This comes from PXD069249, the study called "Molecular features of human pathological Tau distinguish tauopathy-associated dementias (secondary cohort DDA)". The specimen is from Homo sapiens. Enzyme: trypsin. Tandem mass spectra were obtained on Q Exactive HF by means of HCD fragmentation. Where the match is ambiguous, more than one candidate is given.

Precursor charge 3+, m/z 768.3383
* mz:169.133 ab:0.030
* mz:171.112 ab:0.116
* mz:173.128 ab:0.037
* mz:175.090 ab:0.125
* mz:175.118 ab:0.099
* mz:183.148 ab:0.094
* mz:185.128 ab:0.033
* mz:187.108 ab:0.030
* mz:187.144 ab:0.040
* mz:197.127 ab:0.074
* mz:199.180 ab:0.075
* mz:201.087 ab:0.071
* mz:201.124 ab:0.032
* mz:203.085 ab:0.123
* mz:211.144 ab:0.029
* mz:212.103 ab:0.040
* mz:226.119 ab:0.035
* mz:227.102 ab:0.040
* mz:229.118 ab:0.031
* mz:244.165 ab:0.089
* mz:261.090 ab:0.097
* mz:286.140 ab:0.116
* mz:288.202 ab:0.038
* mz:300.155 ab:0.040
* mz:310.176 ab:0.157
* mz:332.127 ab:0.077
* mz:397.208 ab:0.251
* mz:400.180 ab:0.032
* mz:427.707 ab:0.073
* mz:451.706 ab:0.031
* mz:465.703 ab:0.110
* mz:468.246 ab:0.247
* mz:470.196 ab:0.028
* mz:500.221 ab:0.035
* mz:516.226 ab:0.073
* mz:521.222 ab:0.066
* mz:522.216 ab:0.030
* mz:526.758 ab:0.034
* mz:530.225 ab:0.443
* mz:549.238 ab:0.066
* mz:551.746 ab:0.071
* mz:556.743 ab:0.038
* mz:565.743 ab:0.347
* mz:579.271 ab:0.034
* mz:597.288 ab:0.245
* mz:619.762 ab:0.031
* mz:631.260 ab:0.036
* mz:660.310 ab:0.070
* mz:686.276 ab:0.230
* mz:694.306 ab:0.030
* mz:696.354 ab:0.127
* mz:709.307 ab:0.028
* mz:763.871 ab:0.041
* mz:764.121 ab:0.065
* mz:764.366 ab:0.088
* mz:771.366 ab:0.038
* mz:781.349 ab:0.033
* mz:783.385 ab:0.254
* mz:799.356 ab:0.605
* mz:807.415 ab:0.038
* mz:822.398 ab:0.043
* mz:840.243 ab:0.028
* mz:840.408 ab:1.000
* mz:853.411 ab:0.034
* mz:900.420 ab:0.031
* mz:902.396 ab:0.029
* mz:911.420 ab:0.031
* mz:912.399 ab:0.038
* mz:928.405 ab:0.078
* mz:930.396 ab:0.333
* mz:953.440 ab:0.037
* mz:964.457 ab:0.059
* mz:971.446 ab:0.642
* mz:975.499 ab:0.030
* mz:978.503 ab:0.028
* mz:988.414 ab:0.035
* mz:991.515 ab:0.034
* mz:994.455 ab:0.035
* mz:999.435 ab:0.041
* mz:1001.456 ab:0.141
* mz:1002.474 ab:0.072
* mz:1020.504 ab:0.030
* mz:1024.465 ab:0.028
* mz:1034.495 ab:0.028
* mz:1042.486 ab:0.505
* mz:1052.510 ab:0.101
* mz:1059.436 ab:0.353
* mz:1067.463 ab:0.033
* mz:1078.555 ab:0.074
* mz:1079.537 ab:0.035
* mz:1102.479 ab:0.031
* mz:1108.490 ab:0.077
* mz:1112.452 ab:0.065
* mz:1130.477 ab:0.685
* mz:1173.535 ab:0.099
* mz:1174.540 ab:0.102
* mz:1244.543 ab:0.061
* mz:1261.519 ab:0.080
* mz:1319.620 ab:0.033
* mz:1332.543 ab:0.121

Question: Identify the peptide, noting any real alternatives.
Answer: ASSHSTDLMEAMAMGSVEASYK
ID confidence: 0.99

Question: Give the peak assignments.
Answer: {"175.090": "internal AM-CO", "187.108": "internal SV", "201.087": "internal EA", "201.124": "internal DL-CO", "203.085": "internal AM", "229.118": "internal DL", "261.090": "internal ME", "300.155": "internal VEA", "310.176": "y2", "332.127": "internal MEA", "397.208": "y3", "400.180": "b8++", "465.703": "b9++", "468.246": "y4", "470.196": "b5", "521.222": "b10-H2O++", "530.225": "b10++", "556.743": "b11-H2O++", "565.743": "b11++", "579.271": "y5-H2O", "597.288": "y5", "631.260": "b12++", "686.276": "b7", "696.354": "y6", "771.366": "a8", "781.349": "b8-H2O", "783.385": "y7", "799.356": "b8", "822.398": "y8-H2O", "840.408": "y8", "902.396": "a9", "912.399": "b9-H2O", "930.396": "b9", "953.440": "y9-H2O", "971.446": "y9", "988.414": "b20-H2O++", "1024.465": "y10-H2O", "1042.486": "y10", "1059.436": "b10", "1102.479": "a11", "1112.452": "b11-H2O", "1130.477": "b11", "1173.535": "y11", "1174.540": "y11 isotope", "1244.543": "y12", "1261.519": "b12", "1332.543": "b13"}